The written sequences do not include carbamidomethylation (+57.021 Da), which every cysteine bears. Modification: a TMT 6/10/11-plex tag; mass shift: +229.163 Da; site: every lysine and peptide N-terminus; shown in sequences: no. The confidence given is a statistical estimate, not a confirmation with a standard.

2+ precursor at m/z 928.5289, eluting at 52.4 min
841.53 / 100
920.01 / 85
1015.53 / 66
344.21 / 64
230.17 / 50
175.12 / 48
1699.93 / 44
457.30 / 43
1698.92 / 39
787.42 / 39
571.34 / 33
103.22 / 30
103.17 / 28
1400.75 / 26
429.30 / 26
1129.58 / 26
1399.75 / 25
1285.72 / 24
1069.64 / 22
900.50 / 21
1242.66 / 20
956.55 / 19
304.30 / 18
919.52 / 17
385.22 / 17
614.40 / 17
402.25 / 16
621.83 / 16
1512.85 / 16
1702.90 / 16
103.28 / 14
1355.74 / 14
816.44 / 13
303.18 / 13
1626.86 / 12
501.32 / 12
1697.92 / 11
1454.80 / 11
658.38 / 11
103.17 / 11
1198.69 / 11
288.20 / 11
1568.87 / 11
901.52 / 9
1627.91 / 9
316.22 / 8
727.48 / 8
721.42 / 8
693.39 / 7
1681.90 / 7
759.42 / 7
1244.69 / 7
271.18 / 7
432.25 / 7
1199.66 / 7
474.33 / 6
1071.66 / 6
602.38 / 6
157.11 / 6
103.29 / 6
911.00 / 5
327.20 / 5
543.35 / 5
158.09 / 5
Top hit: NLNSEIDNILVNLR - secure
PTMs: only the fixed ones
Calculated monoisotopic mass: 1855.0366 Da
Intensity explained: 73%
Backbone bonds with an ion: 13 of 13
From protein: Trifunctional enzyme subunit alpha, mitochondrial (Hadha, Q64428)
Protein positions: 647-660
Protein's organism: Rattus norvegicus
Order taken from the database: none
Assigned peaks: 175.12 y(1), 288.20 y(2), 402.25 y(3), 501.32 y(4), 614.40 y(5), 727.48 y(6), 841.53 y(7), 956.55 y(8), 1069.64 y(9), 1198.69 y(10), 1285.72 y(11), 1399.75 y(12), 1512.85 y(13), 344.21 b(1), 457.30 b(2), 571.34 b(3), 658.38 b(4), 787.42 b(5), 900.50 b(6), 1015.53 b(7), 1129.58 b(8), 1242.66 b(9), 1355.74 b(10), 1454.80 b(11), 1568.87 b(12), 157.11 y(1)-H2O, 158.09 y(1)-NH3, 271.18 y(2)-NH3, 385.22 y(3)-NH3, 316.22 a(1), 429.30 a(2), 543.35 a(3), 759.42 a(5), 919.52 p-H2O(2+), 920.01 p-NH3(2+), 327.20 internal LVN, 230.17 tag ion, 1400.75 y(12) M+1

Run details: Derived from Rattus norvegicus. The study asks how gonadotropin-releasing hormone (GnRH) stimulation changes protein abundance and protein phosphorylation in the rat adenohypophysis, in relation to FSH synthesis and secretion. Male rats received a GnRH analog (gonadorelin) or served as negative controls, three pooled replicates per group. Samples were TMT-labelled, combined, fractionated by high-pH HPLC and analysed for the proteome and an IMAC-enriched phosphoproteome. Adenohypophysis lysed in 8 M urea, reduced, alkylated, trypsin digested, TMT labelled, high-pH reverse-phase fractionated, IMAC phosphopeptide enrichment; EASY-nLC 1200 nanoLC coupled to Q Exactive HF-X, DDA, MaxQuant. Experimental condition: material: adenohypophysis; multiplexed conditions: negative control and GnRH (gonadorelin) treated. Peptides were produced with trypsin as the protease. Fragmentation = HCD.